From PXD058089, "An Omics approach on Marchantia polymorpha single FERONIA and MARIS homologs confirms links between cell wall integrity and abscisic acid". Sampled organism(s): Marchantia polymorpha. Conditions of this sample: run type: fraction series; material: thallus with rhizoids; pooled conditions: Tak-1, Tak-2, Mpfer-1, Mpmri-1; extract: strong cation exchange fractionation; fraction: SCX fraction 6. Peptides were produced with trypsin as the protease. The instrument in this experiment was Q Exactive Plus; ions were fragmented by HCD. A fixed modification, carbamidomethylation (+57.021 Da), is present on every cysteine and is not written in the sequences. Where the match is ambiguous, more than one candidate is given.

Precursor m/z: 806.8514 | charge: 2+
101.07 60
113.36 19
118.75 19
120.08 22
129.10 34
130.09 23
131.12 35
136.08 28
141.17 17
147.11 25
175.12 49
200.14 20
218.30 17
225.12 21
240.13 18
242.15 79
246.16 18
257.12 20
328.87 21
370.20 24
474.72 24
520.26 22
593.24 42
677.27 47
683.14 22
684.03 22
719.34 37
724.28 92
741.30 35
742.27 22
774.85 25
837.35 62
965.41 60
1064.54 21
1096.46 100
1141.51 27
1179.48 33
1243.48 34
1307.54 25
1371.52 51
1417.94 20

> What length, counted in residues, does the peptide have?
12 residues in total.

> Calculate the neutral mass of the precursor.
Take the m/z, subtract 1.00728, multiply what remains by 2, and you get 1611.688 Da.

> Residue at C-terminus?
It is arginine (R).

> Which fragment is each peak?
* 175.12 = y1
* 593.24 = y4
* 724.28 = y5
* 837.35 = y6
* 965.41 = y7
* 1096.46 = y8
* 1243.48 = y9
* 1371.52 = y10
* 242.15 = b2
* 370.20 = b3
* 1179.48 = y9-CH4SO
* 677.27 = y10-H2O(2+)
* 741.30 = y11-H2O(2+)
* 225.12 = b2-NH3
* 774.85 = precursor-CH4SO(2+)
* 257.12 = int. QQ
* 101.07 = immonium Q

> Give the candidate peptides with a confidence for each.
#1 LQQM[Oxidation]MQIMCEER | secure